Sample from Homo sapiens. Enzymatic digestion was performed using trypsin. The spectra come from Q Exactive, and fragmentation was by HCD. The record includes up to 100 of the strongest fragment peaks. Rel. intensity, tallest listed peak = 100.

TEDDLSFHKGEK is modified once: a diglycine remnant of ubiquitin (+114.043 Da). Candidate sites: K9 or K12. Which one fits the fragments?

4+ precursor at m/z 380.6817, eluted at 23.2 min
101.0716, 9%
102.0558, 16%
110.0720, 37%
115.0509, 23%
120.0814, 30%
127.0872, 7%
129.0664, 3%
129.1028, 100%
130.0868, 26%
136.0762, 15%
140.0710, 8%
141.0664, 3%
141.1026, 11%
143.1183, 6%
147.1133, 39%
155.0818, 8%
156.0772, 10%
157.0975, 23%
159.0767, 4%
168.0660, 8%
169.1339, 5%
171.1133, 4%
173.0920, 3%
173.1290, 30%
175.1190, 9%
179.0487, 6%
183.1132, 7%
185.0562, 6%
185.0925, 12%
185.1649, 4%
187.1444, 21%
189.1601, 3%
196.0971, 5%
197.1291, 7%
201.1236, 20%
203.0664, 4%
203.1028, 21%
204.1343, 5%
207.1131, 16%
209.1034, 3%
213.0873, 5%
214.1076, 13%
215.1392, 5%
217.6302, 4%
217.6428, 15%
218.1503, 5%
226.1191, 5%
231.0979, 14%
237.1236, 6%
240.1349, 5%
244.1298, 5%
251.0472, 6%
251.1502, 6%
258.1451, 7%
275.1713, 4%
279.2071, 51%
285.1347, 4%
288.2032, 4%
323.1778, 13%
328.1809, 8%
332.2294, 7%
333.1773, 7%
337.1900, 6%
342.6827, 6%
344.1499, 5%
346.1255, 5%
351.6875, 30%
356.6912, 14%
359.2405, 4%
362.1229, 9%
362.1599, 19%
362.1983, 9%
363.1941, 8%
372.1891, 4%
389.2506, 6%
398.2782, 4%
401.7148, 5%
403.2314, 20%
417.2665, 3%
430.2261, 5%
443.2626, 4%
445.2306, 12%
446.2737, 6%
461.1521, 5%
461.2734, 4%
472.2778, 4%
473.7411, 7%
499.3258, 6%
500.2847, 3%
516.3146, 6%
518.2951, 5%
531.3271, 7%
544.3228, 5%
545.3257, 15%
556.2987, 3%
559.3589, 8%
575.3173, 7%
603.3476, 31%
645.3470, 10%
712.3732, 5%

Ion evidence (y1 at 147.1133 and y3 at 333.1773) fits K9, not K12. Site = K9; peptide = TEDDLSFHK[GG]GEK.

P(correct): 99%
Labelled peaks: imm. E 102.0558; imm. H 110.0720; imm. F 120.0814; y1-H2O 129.1028; y1-NH3 130.0868; y1 147.1133; a2 203.1028; b2-H2O 213.0873; b2 231.0979; y2-H2O 258.1451; y3 333.1773; b3 346.1255; y5^2+ 356.6912; y6^2+ 430.2261; b4 461.1521; y7^2+ 473.7411; y4 575.3173; y5 712.3732